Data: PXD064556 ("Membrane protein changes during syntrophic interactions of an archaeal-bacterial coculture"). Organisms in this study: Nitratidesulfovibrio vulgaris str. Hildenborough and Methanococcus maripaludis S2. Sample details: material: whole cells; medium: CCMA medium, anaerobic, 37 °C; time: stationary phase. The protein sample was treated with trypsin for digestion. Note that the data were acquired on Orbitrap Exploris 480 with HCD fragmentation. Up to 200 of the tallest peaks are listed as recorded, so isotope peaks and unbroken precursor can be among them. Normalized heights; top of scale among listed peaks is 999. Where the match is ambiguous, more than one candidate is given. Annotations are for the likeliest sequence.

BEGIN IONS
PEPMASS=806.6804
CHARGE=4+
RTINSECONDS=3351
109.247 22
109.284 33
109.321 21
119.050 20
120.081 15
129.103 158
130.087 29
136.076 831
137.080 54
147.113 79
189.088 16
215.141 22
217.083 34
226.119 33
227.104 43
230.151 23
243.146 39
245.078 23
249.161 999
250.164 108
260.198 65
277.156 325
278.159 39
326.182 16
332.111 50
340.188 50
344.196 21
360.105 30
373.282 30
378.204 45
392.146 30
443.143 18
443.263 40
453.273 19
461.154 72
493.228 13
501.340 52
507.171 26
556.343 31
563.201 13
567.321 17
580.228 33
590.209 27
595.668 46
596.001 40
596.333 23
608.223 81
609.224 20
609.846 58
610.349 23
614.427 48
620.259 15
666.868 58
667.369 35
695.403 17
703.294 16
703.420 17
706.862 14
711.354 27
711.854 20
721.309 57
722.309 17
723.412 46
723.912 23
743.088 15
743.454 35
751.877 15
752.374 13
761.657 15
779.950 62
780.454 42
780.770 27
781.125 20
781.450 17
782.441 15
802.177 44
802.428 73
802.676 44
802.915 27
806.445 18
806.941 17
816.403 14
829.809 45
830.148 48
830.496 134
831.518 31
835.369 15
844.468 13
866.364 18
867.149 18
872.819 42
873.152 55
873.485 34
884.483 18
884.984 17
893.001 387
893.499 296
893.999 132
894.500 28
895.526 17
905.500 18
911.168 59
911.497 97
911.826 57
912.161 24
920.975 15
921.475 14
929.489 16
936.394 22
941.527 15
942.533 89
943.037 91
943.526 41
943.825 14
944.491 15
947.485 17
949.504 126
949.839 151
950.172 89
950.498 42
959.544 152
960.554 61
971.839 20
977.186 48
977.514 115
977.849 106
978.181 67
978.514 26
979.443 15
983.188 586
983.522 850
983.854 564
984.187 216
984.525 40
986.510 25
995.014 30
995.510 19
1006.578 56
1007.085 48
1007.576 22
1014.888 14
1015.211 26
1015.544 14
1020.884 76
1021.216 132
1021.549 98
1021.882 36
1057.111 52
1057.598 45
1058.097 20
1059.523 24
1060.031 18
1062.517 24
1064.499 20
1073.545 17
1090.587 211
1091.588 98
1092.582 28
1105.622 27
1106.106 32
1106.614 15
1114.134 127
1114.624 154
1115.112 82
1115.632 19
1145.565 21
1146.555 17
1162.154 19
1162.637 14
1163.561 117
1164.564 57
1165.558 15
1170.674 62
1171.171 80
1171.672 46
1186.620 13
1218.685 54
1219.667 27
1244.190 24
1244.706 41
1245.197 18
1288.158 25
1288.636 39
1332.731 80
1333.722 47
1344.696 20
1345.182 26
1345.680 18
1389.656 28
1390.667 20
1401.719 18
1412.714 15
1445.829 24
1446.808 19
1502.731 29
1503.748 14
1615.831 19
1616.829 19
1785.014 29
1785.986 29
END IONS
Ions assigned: 147.113 y_1+ +K, 260.198 y_2+ +I, 373.282 y_3+ +L, 501.340 y_5+ +GA, 614.427 y_6+ +L, 830.496 y_8+ +SE, 959.544 y_9+ +E, 1090.587 y_10+ +M, 1218.685 y_11+ +K, 609.846 y_11++, 1332.731 y_12+ +N, 666.868 y_12++, 1445.829 y_13+ +I, 723.412 y_13++, 779.950 y_14++ +I, 844.468 y_15++ +E, 1785.014 y_16+ +P, 893.001 y_16++, 595.668 y_16+++, 942.533 y_17++ +V, 1006.578 y_18++ +K, 1057.111 y_19++ +T, 1114.134 y_20++ +N, 743.088 y_20+++, 1170.674 y_21++ +I, 1244.190 y_22++ +F, 829.809 y_22+++, 872.819 y_23+++ +E, 911.168 y_24+++ +D, 949.504 y_25+++ +D, 983.188 y_26+++ +T, 1020.884 y_27+++ +L, 277.156 b_2+ +YL, 378.204 b_3+ +T, 493.228 b_4+ +D, 129.103 y_1-H2O+, 130.087 y_1-NH3+, 941.527 y_9-H2O+, 1073.545 y_10-NH3+, 884.483 y_16-NH3++, 1105.622 y_20-NH3++, 1162.154 y_21-NH3++, 866.364 b_7-H2O+, 979.443 b_8-H2O+, 711.354 b_12-H2O++, 995.014 b_17-NH3++, 249.161 a_2+, 802.177 precursor-H2O++++, 802.428 precursor-NH3++++, 189.088 int(TD-CO), 215.141 int(LT), 217.083 int(TD), 227.104 int(PE), 230.151 int(TK), 243.146 int(NK), 245.078 int(DE), 326.182 int(NTK-H2O), 332.111 int(TDD), 340.188 int(PEI), 344.196 int(NTK), 360.105 int(DDE), 392.146 int(DEF), 443.263 int(NTKV), 453.273 int(PEII), 461.154 int(TDDE), 507.171 int(DDEF), 567.321 int(PEIIN), 120.081 imm(F), 136.076 imm(Y), 137.080 imm(Y) 13C, 250.164 a_2+ 13C, 278.159 b_2+ 13C, 596.001 y_16+++ 13C, 596.333 y_16+++ 13C2, 610.349 y_11++ 13C, 667.369 y_12++ 13C, 711.854 b_12-H2O++ 13C, 723.912 y_13++ 13C, 780.454 y_14++ 13C, 802.676 precursor-NH3++++ 13C, 830.148 y_22+++ 13C, 873.152 y_23+++ 13C, 873.485 y_23+++ 13C2, 884.984 y_16-NH3++ 13C, 893.499 y_16++ 13C, 893.999 y_16++ 13C2, 894.500 y_16++ 13C3, 911.497 y_24+++ 13C, 911.826 y_24+++ 13C2, 912.161 y_24+++ 13C3, 943.037 y_17++ 13C, 949.839 y_25+++ 13C, 950.172 y_25+++ 13C2, 960.554 y_9+ 13C, 983.522 y_26+++ 13C, 983.854 y_26+++ 13C2, 984.187 y_26+++ 13C3, 995.510 b_17-NH3++ 13C, 1007.085 y_18++ 13C, 1021.216 y_27+++ 13C, 1021.549 y_27+++ 13C2, 1021.882 y_27+++ 13C3, 1091.588 y_10+ 13C, 1092.582 y_10+ 13C2, 1171.171 y_21++ 13C, 1171.672 y_21++ 13C2
First choice: YLTDDEFINTKVPEIINKMESELGALIK
Probability correct: 0.99
Molecular formula: C145H235N33O47S | Theoretical neutral mass: 3222.6734 Da | Precursor error: +5.9 ppm | Cleavages seen: 25 of 27 | From protein: A-type ATP synthase subunit A (atpA, Q6LYE7) | Protein positions: 559-586